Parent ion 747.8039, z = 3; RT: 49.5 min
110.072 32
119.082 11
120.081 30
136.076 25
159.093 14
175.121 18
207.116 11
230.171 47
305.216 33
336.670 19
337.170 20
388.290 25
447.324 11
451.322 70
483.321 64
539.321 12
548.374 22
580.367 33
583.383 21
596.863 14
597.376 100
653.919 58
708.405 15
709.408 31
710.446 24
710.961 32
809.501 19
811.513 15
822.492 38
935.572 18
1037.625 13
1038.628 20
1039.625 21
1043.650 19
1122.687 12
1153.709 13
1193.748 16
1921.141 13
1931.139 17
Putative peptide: [+304.2071]-K[+304.2071]LDVEIILEEK[+304.2071]
Probability: 99%
Modifications: a TMTpro tag on the N-terminus, a TMTpro tag on K1 and a TMTpro tag on K11
Calculated mass: 2240.3813 Da
Share of listed intensity explained: 45%
Cleavages seen: 7 of 10
Protein match: mRNA cap guanine-N(7) methyltransferase (Rnmt, Q9D0L8)
Position in protein: 70-80
Order not shown by the fragments: K1-D3, V4-E5
Interpreted peaks:
ion	m/z
b5++	597.376
y1	451.322
b3++	483.321
b6++	653.919
y4	822.492
y2	580.367
whole tag	305.216
y3	709.408
y5	935.572
b5	1193.748

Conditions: Sampled organism(s): Mus musculus. Recorded for this sample: material: medial prefrontal cortex. The digest was prepared with trypsin. Note that the instrument was Orbitrap Fusion Lumos.